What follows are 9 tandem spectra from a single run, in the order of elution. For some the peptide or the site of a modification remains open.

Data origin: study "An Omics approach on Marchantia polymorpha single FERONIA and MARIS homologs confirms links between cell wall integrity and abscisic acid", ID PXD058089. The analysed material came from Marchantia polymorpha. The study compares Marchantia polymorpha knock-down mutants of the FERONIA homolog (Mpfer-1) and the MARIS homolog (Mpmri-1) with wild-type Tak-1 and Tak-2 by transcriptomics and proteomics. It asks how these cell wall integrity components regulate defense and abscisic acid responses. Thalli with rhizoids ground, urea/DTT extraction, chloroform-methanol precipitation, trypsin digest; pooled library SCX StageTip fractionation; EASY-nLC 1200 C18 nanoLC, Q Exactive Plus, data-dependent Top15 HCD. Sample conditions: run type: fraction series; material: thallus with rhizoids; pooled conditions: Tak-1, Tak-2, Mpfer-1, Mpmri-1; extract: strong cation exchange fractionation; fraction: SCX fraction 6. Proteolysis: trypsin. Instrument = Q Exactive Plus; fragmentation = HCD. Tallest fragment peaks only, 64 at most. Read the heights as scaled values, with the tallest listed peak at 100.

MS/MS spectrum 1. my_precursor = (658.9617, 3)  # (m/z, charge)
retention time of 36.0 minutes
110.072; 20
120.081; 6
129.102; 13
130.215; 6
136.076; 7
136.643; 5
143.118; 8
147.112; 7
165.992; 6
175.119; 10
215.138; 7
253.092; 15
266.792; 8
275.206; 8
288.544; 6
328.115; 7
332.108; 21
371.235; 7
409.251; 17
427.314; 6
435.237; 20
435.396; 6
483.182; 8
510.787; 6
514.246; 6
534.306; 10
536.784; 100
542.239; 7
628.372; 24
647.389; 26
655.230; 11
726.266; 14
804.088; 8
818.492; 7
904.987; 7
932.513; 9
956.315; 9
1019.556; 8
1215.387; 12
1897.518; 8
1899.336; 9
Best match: HDTEN(deam)GADDSDGILVC(cam)KK (95%)
Modifications: deamidation on N5 and carbamidomethylation on C16; Chemical formula: C79H127N23O34S; Precursor error: -0.2 ppm
What each peak is: 110.072 = immonium H, 129.102 = y1-H2O, 147.112 = y1, 253.092 = b2, 275.206 = y2, 328.115 = b6++, 409.251 = y7++, 435.237 = y3, 483.182 = b4, 534.306 = y4, 647.389 = y5, 655.230 = b6, 726.266 = b7, 932.513 = y8, 956.315 = b9, 1019.556 = y9, 1215.387 = b12

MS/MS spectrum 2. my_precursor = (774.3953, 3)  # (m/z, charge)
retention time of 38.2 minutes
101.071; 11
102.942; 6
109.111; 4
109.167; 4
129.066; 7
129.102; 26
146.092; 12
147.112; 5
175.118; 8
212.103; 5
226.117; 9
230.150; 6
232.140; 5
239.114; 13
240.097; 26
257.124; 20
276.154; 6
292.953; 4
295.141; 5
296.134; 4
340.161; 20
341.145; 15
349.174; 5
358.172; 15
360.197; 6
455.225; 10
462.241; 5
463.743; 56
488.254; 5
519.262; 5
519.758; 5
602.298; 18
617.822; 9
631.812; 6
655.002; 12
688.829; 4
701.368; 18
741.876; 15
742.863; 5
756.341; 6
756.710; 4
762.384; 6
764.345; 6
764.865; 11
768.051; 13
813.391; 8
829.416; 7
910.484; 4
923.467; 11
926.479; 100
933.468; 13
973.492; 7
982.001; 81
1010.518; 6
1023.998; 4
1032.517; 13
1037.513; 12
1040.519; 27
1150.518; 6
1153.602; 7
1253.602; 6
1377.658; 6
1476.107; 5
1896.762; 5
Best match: QQTPPTEKEQLNPQVNQQGR picked at isotope +1 (99%)
Modifications: none; Chemical formula: C96H158N32O35
What each peak is: 101.071 = a1, 175.118 = y1, 212.103 = int. NP, 226.117 = int. PQ, 232.140 = y2, 239.114 = b2-H2O, 240.097 = b2-NH3, 257.124 = b2, 340.161 = b3-H2O, 341.145 = b3-NH3, 358.172 = b3, 360.197 = y3, 455.225 = b4, 463.743 = y8++, 488.254 = y4, 602.298 = y5, 631.812 = b11-H2O++, 655.002 = y17+++, 701.368 = y6, 764.345 = b7-H2O, 768.051 = precursor-H2O+++, 829.416 = y7, 926.479 = y8, 933.468 = y16++, 973.492 = y17-NH3++, 982.001 = y17++, 1023.998 = y18-NH3++, 1032.517 = y18++, 1040.519 = y9, 1150.518 = b10-NH3, 1153.602 = y10, 1377.658 = b12-NH3

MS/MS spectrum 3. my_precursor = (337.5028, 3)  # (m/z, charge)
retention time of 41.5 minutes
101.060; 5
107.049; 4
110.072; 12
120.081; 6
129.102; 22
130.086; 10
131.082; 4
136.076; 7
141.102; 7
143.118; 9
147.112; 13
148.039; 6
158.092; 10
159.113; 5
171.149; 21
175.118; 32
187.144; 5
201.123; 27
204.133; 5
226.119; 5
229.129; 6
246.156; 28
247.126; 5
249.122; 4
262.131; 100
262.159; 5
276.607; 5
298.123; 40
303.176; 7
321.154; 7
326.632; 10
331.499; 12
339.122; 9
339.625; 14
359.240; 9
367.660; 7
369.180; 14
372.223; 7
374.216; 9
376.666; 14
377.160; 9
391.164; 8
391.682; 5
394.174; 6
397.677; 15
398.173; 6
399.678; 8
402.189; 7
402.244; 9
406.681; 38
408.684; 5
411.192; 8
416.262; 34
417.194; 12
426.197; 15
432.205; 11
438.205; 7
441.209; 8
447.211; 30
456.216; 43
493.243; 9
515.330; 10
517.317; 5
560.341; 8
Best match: VVSVGDGIAR with a calcium ion in place of two protons (+37.947 Da); the site is not settled (90%)
What each peak is: 158.092 = y1-NH3, 171.149 = a2, 175.118 = y1, 229.129 = y2-NH3, 246.156 = y2, 276.607 = y5-NH3++, 331.499 = precursor-H2O+++, 359.240 = y3, 397.677 = y8-H2O++, 398.173 = y8-NH3++, 406.681 = y8++, 416.262 = y4, 447.211 = y9-H2O++, 456.216 = y9++

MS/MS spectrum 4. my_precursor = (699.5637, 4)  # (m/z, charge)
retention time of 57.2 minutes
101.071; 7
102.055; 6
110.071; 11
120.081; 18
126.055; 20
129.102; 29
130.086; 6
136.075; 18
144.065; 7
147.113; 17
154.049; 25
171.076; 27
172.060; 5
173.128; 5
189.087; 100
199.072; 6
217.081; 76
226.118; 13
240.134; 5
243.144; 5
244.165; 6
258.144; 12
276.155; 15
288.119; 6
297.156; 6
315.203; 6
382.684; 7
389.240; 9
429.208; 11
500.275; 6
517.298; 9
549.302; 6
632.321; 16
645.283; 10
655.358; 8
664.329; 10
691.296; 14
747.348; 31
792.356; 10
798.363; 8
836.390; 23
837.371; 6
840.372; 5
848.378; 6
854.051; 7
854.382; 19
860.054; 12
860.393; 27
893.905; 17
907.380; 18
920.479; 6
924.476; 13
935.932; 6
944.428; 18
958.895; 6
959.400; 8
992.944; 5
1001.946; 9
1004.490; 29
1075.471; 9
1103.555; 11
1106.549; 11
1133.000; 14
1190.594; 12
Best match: SEANKDFDTDSQEHSVGSLDDQIEK picked at isotope +1 (99%)
Modifications: none; Chemical formula: C114H176N32O50
What each peak is: 101.071 = immonium Q, 102.055 = immonium E, 110.071 = immonium H, 120.081 = immonium F, 129.102 = y1-H2O, 130.086 = y1-NH3, 147.113 = y1, 189.087 = a2, 199.072 = b2-H2O, 217.081 = b2, 243.144 = int. NK, 258.144 = y2-H2O, 276.155 = y2, 288.119 = b3, 389.240 = y3, 429.208 = int. ANKD, 500.275 = y4-NH3, 517.298 = y4, 632.321 = y5, 645.283 = b6, 664.329 = y12++, 747.348 = y6, 792.356 = b7, 798.363 = y21+++, 836.390 = y15++, 840.372 = b23+++, 860.054 = y23+++, 860.393 = y23+++ isotope, 893.905 = y16++, 907.380 = b8, 935.932 = y17-NH3++, 944.428 = y17++, 958.895 = b18-H2O++, 959.400 = b18-NH3++, 992.944 = y18-H2O++, 1001.946 = y18++, 1004.490 = y9, 1075.471 = y19++, 1103.555 = y10, 1133.000 = y20++, 1190.594 = y11

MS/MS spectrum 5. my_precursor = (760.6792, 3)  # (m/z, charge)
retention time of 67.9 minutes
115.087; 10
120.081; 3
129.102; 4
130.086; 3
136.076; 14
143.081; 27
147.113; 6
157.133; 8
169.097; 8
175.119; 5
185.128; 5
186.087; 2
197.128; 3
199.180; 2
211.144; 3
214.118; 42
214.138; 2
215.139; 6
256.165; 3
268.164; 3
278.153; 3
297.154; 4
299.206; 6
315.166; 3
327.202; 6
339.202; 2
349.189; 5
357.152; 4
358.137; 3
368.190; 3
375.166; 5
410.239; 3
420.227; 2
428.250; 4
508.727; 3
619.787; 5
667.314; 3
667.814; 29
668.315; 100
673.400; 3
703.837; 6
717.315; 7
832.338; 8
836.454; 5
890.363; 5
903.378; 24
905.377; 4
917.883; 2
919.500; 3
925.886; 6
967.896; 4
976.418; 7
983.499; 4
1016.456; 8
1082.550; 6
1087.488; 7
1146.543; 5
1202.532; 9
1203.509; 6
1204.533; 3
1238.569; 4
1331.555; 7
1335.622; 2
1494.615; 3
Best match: AAALTANGNYEDAIADC(cam)HAAMK picked at isotope +2 (99%)
Modifications: carbamidomethylation on C17; Chemical formula: C94H148N28O34S2
What each peak is: 115.087 = a2, 129.102 = y1-H2O, 130.086 = y1-NH3, 136.076 = immonium Y, 143.081 = b2, 147.113 = y1, 157.133 = int. AL-CO, 185.128 = int. AL, 186.087 = int. AN, 197.128 = int. LT-H2O, 214.118 = b3, 215.139 = int. LT, 256.165 = int. AAL, 278.153 = y2, 299.206 = a4, 327.202 = b4, 349.189 = y3, 357.152 = int. ANGN, 410.239 = b5-H2O, 420.227 = y4, 428.250 = b5, 508.727 = y9++, 717.315 = y6, 832.338 = y7, 890.363 = y16++, 903.378 = y8, 925.886 = y17++, 967.896 = y18-NH3++, 976.418 = y18++, 1016.456 = y9, 1087.488 = y10, 1202.532 = y11, 1331.555 = y12, 1494.615 = y13

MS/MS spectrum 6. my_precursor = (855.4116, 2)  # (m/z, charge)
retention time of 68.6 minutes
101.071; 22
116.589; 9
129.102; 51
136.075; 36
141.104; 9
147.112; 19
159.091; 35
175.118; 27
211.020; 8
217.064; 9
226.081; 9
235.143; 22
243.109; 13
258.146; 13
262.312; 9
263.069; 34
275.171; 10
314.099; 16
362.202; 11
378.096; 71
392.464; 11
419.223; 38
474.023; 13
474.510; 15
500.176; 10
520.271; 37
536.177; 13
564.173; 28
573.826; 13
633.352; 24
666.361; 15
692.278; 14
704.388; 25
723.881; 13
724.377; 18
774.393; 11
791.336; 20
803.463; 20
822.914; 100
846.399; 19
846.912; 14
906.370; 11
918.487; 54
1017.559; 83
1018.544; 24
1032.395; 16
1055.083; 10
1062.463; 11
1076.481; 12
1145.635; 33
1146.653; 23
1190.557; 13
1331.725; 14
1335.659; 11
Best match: M(ox)DDWKVDVALTGSQK picked at isotope +1 (99%)
Modifications: oxidation on M1; Chemical formula: C73H117N19O26S
What each peak is: 101.071 = immonium Q, 129.102 = y1-H2O, 147.112 = y1, 159.091 = immonium W, 258.146 = y2-NH3, 263.069 = b2, 275.171 = y2, 314.099 = b3-CH4SO, 362.202 = y3, 378.096 = b3, 419.223 = y4, 500.176 = b4-CH4SO, 520.271 = y5, 536.177 = a4, 564.173 = b4, 633.352 = y6, 666.361 = y12++, 692.278 = b5, 704.388 = y7, 723.881 = y13++, 724.377 = y13++ isotope, 791.336 = b6, 803.463 = y8, 822.914 = precursor-CH4SO++, 846.399 = precursor-NH3++, 906.370 = b7, 918.487 = y9, 1017.559 = y10, 1076.481 = b9, 1145.635 = y11, 1331.725 = y12

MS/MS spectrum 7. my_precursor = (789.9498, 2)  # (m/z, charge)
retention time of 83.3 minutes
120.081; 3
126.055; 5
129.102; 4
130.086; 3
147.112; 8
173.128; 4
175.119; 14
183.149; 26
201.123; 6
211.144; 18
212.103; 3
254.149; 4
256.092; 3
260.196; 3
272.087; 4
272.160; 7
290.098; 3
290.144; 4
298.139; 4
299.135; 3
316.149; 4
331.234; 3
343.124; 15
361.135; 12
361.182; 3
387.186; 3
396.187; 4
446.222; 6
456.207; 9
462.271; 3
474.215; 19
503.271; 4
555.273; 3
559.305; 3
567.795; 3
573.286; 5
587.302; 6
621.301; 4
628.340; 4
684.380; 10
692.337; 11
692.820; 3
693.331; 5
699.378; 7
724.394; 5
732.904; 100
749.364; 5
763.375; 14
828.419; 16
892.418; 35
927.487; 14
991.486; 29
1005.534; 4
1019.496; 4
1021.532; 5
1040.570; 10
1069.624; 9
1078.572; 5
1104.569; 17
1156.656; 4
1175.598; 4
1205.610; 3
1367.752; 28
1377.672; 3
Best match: IPPNSPANTLIEAIK picked at isotope +1 (99%)
Modifications: none; Chemical formula: C71H120N18O22
What each peak is: 129.102 = y1-H2O, 130.086 = y1-NH3, 147.112 = y1, 183.149 = a2, 211.144 = b2, 260.196 = y2, 299.135 = int. PNS, 331.234 = y3, 396.187 = int. PPNS, 684.380 = y13++, 724.394 = y14-NH3++, 732.904 = y14++, 1005.534 = b10, 1069.624 = y10, 1156.656 = y11, 1367.752 = y13

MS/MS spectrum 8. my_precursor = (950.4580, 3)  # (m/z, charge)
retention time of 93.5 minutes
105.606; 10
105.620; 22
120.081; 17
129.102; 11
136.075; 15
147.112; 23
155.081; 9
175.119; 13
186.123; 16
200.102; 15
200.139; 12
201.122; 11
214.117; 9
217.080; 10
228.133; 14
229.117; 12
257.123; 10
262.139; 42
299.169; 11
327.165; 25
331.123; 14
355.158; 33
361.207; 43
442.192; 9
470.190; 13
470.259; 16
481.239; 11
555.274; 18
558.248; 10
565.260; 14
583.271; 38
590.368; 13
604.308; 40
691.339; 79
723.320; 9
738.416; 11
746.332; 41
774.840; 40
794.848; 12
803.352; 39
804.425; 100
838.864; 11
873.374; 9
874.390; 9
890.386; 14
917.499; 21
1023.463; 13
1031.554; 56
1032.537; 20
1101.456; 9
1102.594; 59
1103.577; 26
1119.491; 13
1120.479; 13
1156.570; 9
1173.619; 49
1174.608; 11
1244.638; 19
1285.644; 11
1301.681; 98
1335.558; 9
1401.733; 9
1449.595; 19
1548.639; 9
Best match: LDTN(-nh3)GVYGSTQSENVGAAANILSGWVDK (70%)
What each peak is: 129.102 = y1-H2O, 136.075 = immonium Y, 147.112 = y1, 186.123 = int. NV-CO, 200.102 = int. GAA, 200.139 = int. NI-CO, 201.122 = a2, 214.117 = int. NV, 217.080 = int. DT, 228.133 = int. NI, 229.117 = b2, 257.123 = int. AAN, 262.139 = y2, 299.169 = int. ANI, 331.123 = int. SEN, 355.158 = int. TN(-nh3)GV, 361.207 = y3, 555.274 = a6, 565.260 = b6-H2O, 583.271 = b6, 604.308 = y5, 691.339 = y6, 746.332 = b7, 803.352 = b8, 804.425 = y7, 890.386 = b9, 917.499 = y8, 1031.554 = y9, 1102.594 = y10, 1119.491 = b11, 1173.619 = y11, 1301.681 = y13, 1335.558 = b13, 1449.595 = b14

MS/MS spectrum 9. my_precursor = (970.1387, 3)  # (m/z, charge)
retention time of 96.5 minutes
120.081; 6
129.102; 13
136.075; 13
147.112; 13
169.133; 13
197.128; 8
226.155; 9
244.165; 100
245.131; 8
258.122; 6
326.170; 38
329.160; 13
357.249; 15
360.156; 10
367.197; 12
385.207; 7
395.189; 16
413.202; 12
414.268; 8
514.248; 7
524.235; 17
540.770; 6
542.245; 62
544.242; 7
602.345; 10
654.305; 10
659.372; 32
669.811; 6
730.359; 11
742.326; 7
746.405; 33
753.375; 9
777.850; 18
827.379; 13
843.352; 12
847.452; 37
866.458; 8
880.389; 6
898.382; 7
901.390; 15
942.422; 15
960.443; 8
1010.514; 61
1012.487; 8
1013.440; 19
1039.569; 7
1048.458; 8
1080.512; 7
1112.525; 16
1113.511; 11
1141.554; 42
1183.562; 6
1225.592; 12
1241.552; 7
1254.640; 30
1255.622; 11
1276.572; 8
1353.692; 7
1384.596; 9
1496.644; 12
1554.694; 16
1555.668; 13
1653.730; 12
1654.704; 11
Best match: ESPVEPDFPSPSDVAVIMYTSGSTGLPK picked at isotope +1 (99%)
Modifications: none; Chemical formula: C129H199N29O45S
What each peak is: 120.081 = immonium F, 129.102 = y1-H2O, 136.075 = immonium Y, 147.112 = y1, 169.133 = int. PV-CO, 197.128 = int. PV, 226.155 = y2-H2O, 244.165 = y2, 245.131 = int. IM, 326.170 = int. PVE, 357.249 = y3, 360.156 = int. PDF, 385.207 = a4, 395.189 = b4-H2O, 413.202 = b4, 414.268 = y4, 514.248 = a5, 524.235 = b5-H2O, 542.245 = b5, 544.242 = int. PDFPS, 602.345 = y6, 659.372 = y7, 746.405 = y8, 847.452 = y9, 901.390 = b8, 1010.514 = y10, 1141.554 = y11, 1254.640 = y12, 1353.692 = y13, 1384.596 = b13, 1554.694 = b15